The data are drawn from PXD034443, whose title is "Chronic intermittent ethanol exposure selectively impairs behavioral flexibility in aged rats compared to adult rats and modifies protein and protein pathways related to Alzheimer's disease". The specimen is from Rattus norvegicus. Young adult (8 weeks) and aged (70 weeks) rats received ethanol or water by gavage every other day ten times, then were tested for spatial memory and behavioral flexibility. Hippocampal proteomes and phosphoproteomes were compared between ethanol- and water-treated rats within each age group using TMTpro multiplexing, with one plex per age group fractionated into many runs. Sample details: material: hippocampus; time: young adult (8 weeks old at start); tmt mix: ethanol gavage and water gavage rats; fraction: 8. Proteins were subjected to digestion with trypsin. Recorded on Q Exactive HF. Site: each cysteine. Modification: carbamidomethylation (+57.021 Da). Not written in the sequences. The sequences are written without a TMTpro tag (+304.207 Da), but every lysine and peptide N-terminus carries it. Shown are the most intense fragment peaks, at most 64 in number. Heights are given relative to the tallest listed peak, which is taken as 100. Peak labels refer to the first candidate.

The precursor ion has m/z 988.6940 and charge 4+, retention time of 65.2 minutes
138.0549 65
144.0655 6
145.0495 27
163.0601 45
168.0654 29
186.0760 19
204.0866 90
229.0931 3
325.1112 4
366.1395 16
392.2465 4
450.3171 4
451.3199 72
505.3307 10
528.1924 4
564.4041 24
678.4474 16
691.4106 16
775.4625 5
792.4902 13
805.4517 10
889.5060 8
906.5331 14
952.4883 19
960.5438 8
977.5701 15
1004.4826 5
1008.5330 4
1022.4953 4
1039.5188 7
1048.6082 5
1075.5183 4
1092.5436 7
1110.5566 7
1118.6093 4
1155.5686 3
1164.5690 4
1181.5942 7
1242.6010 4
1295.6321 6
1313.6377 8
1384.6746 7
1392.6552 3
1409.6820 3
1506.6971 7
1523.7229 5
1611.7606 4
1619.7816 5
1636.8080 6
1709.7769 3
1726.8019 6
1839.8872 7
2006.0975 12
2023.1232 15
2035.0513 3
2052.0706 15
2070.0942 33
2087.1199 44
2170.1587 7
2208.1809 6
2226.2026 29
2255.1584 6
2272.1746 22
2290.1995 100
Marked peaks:
y1 +K 451.32
y2 +I 564.40
y3 +N 678.45
y4 +N 792.49
y5 +N 906.53
y6 +A 977.57
y7 +A 1048.61
b1 +S 392.25
b2 +L 505.33
b3 +W 691.41
b4 +N 805.45
b5 +M(ox) 952.49
b6 +S 1039.52
b7 +A 1110.56
b8 +A 1181.59
b9 +N 1295.63
b10 +N 1409.68
b11 +N 1523.72
b12 +I 1636.81
y4-NH3 775.46
y5-NH3 889.51
y6-NH3 960.54
y8-NH3 1118.61
b6-NH3 1022.50
b7-H2O 1092.54
b8-NH3 1164.57
b10-NH3 1392.66
b11-NH3 1506.70
b12-NH3 1619.78
HexNAc fragment 138.05
HexNAc fragment 144.07
HexNAc-2H2O 168.07
HexNAc-H2O 186.08
HexNAc 204.09
HexHexNAc 366.14
Hex2HexNAc 528.19
Y0 2087.12
Y1 2290.20
int. NN 229.09
Plausible peptides:
#1 SLWN(HexNAc2Hex9)M(ox)SAANNNIK (fairly confident, 90%)
Modified residues: an N-glycan of composition HexNAc2Hex9 on N4 and oxidation on M5
Chemical formula: C148[13C]14H265N23[15N]4O82S
Calculated monoisotopic mass: 3950.7468 Da
Observed mass: 3950.747 Da
Order taken from the database: none